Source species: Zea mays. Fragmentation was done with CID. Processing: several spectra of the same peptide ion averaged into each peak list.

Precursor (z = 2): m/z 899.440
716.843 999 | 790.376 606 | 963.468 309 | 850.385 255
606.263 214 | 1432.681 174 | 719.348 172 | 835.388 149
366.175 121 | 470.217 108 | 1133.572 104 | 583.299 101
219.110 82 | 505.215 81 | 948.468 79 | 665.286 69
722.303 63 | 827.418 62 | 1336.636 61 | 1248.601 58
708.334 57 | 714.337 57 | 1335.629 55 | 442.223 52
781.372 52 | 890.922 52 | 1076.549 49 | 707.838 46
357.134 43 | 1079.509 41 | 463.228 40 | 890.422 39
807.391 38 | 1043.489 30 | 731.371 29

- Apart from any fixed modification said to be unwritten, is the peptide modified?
  No, there is none to report.

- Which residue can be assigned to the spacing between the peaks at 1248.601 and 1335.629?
  Gap of 87.028 observed, consistent with residue mass 87.032 for serine (S).

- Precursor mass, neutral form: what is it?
  1796.865 Da, found by subtracting 1.00728 from the m/z and multiplying the difference by 2.

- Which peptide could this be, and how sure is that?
  FAFPSDGIIMLTDDQK (almost certain, 99%)

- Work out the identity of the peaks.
  y13++ (716.843) | y14++ (790.376) | y8+ (963.468) | y7+ (850.385) | y5+ (606.263) | y13+ (1432.681) | y6+ (719.348) | b8+ (835.388) | b3+ (366.175) | internal PSDGI (470.217) | y10+ (1133.572) | internal PSDGII (583.299) | b2+ (219.110) | y4+ (505.215) | b9+ (948.468) | b6+ (665.286) | b7+ (722.303) | y12+ M+1 (1336.636) | y11+ (1248.601) | y13-NH3++ (708.334) | y12+ (1335.629) | y14-H2O++ (781.372) | precursor-NH3++ (890.922) | y9+ (1076.549) | y13-H2O++ (707.838) | internal PSDG (357.134) | b10+ (1079.509) | b4+ (463.228) | precursor-H2O++ (890.422) | a8+ (807.391)

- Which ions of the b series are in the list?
  b2, b3, b4, b6, b7, b8, b9 and b10.

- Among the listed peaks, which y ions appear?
  y4, y5, y6, y7, y8, y9, y10, y11, y12, y13 and y14.